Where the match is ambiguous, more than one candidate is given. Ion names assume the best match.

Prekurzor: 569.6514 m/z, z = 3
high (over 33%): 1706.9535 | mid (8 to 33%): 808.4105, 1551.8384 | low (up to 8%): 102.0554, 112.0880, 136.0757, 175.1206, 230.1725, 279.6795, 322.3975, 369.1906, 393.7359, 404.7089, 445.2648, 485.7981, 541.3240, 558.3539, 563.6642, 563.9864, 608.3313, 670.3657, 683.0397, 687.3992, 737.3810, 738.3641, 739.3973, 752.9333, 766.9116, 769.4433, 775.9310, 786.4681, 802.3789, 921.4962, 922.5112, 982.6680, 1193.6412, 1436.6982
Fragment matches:
175.1206	y1 +R
558.3539	y4 +INR
279.6795	y4(2+)
687.3992	y5 +E
786.4681	y6 +V
393.7359	y6(2+)
485.7981	y8(2+) +AL
445.2648	b2 +(+229.16)-SQ
608.3313	b3 +Y
737.3810	b4 +E
808.4105	b5 +A
921.4962	b6 +L
541.3240	y4-NH3
670.3657	y5-NH3
769.4433	y6-NH3
563.9864	precursor-NH3(3+)
1706.9535	precursor
102.0554	imm E
112.0880	imm R-NH3
136.0757	imm Y
230.1725	cleaved tag
Candidate: (+229.16)-SQYEALVEINRR
Probability correct: 99%
Modified residues: a TMT 6/10/11-plex tag on the N-terminus
Calculated monoisotopic mass: 1705.9314 Da
Intensity explained: 78%
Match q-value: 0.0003
Neutral mass: 1705.932 Da
Order not fixed by the main ion series: S1-Q2, I9-R11

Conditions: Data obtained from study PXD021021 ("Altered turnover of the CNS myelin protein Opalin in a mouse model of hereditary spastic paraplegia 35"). The sample under study is from Mus musculus. The protease used was trypsin. The experiment used LTQ Orbitrap Velos as its mass spectrometer. Fragment m/z values are singly charged equivalents where a charge could be assigned, and as recorded otherwise.